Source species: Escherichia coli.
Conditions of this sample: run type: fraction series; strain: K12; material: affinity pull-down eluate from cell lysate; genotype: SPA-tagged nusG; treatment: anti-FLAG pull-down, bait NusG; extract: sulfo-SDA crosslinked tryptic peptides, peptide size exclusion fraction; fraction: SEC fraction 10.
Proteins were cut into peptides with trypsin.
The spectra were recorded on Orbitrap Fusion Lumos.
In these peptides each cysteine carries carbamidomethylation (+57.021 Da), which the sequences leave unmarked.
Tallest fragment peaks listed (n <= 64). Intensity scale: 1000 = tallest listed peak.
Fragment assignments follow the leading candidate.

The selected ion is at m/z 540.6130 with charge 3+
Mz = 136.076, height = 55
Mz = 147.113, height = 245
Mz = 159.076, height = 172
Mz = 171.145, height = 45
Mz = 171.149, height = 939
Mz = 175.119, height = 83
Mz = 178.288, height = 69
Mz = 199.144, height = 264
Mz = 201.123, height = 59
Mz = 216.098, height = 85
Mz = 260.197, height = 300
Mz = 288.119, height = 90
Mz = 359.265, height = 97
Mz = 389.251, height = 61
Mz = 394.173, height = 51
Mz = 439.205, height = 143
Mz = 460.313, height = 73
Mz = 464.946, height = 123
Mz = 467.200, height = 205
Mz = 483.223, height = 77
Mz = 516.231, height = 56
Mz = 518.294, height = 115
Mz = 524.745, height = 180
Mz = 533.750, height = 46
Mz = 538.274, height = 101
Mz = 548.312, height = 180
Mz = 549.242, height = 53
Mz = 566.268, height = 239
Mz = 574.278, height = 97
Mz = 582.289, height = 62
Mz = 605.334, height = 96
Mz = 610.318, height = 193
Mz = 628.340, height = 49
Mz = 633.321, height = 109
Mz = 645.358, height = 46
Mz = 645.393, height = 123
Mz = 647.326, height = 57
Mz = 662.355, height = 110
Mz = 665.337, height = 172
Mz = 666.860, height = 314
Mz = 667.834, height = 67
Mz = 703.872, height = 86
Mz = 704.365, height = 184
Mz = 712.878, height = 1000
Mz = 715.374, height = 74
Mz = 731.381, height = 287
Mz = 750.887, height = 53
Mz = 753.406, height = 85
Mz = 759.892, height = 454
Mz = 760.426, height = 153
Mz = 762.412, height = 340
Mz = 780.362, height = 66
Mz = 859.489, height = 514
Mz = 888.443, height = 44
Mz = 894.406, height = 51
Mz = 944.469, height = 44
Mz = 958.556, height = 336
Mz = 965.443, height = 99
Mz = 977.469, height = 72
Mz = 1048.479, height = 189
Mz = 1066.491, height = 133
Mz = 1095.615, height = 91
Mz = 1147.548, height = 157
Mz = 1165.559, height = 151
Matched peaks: y1 +R at 175.119 | y3 +LT at 389.251 | y4 +E at 518.294 | y5 +D at 633.321 | y10(2+) at 610.318 | y11(2+) +L at 666.860 | y12(2+) +E at 731.381 | y13(2+) +G at 759.892 | b2 +TG at 159.076 | b3 +E at 288.119 | b8 at 888.443 | y8-18 at 944.469 | y13-18(2+) at 750.887
Shortlist:
1. TGELTRTEVDELTR - 99%
Modified residues: none; Monoisotopic mass: 1618.8162 Da; Precursor error: +0.6 ppm; Bonds covered: 9 of 13; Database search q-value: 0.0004; From protein: Uncharacterized protein YbeL (ybeL, P0AAU1); Residues: 40-53; Species: Escherichia coli; Observed mass: 1618.817 Da; Order taken from the database: T5-E8, L12-T13